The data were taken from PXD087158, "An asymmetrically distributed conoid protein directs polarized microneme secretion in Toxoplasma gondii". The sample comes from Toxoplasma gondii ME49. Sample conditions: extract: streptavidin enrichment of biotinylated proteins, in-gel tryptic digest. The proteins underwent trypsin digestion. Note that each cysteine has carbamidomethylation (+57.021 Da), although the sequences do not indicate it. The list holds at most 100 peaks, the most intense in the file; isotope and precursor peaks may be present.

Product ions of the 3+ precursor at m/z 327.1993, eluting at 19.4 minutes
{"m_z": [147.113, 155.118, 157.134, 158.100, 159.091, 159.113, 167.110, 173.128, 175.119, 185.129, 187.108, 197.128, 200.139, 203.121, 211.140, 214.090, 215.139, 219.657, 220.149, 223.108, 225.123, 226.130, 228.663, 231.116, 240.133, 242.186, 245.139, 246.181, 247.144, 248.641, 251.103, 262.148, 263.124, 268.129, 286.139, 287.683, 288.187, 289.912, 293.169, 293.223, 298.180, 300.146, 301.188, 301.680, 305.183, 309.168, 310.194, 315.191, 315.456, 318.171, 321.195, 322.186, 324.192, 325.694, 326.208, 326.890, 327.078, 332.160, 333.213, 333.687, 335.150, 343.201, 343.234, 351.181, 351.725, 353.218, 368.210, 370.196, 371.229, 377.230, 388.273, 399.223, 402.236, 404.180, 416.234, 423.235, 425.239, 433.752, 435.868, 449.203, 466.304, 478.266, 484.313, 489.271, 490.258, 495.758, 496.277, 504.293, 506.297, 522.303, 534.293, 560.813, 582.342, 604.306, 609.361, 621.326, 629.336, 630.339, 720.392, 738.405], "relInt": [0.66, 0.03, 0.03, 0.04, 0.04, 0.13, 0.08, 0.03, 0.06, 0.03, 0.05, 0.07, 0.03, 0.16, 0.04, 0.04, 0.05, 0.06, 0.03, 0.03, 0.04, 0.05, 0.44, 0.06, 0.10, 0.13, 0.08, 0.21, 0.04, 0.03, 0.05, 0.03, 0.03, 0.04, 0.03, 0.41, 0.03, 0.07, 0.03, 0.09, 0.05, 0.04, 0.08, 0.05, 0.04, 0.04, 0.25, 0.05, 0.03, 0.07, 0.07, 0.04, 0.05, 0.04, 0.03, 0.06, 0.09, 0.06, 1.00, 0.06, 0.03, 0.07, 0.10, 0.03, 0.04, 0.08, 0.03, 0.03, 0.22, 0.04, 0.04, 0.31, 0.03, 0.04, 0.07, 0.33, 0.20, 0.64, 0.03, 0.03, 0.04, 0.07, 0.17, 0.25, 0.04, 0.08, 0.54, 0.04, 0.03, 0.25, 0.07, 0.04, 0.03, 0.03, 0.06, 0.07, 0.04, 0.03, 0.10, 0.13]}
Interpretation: LKELYSVK
Estimated confidence: 0.99
Runners-up: none found
PTMs: none
Molecular formula: C46H78N10O13
Calculated monoisotopic mass: 978.5750 Da
Intensity explained: 48%
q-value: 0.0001
Species: Toxoplasma gondii
Measured neutral mass: 978.576 Da
Order not shown by the fragments: none
Fragment ions: 147.113 y1, 159.113 internal SV-CO, 167.110 y3++, 187.108 internal SV, 223.108 internal YS-CO, 242.186 b2, 246.181 y2, 248.641 y4++, 251.103 internal YS, 305.183 y5++, 321.195 p-H2O+++, 324.192 b5++, 333.213 y3, 343.234 a3, 353.218 b3-H2O, 371.229 b3, 425.239 y7-NH3++, 433.752 y7++, 466.304 b4-H2O, 478.266 y4-H2O, 484.313 b4, 496.277 y4, 534.293 internal KELY, 609.361 y5, 720.392 y6-H2O, 738.405 y6